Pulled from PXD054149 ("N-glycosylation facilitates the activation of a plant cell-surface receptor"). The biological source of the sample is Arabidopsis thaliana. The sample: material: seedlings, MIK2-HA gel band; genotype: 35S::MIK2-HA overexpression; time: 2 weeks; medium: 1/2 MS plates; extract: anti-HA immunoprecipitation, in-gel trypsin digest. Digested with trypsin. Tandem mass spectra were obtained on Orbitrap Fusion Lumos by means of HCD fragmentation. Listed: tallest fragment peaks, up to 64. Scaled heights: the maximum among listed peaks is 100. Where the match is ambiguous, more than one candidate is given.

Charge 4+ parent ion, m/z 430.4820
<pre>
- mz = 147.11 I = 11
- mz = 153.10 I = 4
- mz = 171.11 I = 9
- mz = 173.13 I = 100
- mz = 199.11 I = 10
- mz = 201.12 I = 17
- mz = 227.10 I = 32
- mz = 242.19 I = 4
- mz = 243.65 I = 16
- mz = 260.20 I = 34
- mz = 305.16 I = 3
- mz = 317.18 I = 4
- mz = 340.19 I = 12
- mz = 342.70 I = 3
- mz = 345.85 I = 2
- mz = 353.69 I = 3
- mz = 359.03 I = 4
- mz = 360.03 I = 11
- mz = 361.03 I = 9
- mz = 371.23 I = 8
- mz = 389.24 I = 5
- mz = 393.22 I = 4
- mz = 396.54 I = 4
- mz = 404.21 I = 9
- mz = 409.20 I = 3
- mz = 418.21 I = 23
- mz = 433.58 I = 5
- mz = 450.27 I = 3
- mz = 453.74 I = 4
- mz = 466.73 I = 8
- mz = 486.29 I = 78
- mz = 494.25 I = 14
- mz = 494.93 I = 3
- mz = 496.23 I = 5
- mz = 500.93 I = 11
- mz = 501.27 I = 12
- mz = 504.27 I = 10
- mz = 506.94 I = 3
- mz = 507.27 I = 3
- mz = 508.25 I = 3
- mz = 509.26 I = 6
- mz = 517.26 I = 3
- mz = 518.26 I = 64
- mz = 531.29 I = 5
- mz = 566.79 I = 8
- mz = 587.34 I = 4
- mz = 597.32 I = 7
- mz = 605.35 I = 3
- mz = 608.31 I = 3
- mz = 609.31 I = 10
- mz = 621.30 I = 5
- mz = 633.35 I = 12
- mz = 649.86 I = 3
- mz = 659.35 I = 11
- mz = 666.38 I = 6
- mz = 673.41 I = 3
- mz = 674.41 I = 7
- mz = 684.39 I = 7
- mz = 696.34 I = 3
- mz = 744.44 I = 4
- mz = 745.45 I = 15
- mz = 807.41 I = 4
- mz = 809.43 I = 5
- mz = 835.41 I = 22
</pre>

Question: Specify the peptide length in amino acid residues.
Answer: 15 residues long.

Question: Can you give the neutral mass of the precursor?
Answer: With 1.00728 as the proton mass, (m/z − 1.00728) × 4 = 1717.899 Da.

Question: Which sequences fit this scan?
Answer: SISDHRLPEPTPEIK (secure)

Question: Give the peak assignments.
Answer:
mz,ion
147.11,y1
260.20,y2
389.24,y3
486.29,y4
243.65,y4++
587.34,y5
684.39,y6
342.70,y6++
506.94,y13+++
201.12,b2
696.34,b6
809.43,b7
453.74,b8++
518.26,b9++
345.85,b9+++
566.79,b10++
242.19,y2-H2O
371.23,y3-H2O
666.38,y6-H2O
649.86,y11-H2O++
509.26,b9-H2O++
608.31,b11-H2O++
173.13,a2
171.11,PT-CO internal
199.11,PT internal
227.10,PE internal
340.19,LPE internal
496.23,SDHR internal
507.27,y13+++ isotope